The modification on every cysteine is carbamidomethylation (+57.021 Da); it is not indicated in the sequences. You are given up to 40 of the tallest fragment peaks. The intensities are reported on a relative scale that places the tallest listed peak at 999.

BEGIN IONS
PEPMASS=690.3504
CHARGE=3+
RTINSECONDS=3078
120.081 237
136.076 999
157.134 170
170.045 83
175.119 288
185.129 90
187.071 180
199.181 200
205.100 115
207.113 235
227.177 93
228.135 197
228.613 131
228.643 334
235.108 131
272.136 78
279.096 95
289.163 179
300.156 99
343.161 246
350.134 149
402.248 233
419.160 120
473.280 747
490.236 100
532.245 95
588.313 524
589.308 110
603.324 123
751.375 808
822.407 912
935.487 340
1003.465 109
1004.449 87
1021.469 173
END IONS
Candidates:
1) LNDFITMGELIAYDALNR | 99%
Calculated monoisotopic mass: 2068.0299 Da
Mass error: -0.3 ppm
Explained intensity: 91%
Bond coverage: 14 of 17
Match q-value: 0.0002
Observed mass: 2068.029 Da
Order taken from the database: L1-N2, T6-G8
What each peak is:
175.119  y1
289.163  y2
402.248  y3
473.280  y4
588.313  y5
751.375  y6
822.407  y7
935.487  y8
589.308  y10++
228.135  b2
343.161  b3
490.236  b4
603.324  b5
1021.469  b9
272.136  y2-NH3
1003.465  b9-H2O
1004.449  b9-NH3
157.134  internal IA-CO
185.129  internal IA
187.071  internal GE
199.181  internal LI-CO
207.113  internal AY-CO
227.177  internal LI
235.108  internal AY
279.096  internal YD
300.156  internal GEL
350.134  internal AYD
419.160  internal TMGE
120.081  F immonium
136.076  Y immonium

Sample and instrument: Proteins were digested with trypsin. Spectra were recorded on Q Exactive HF using HCD fragmentation.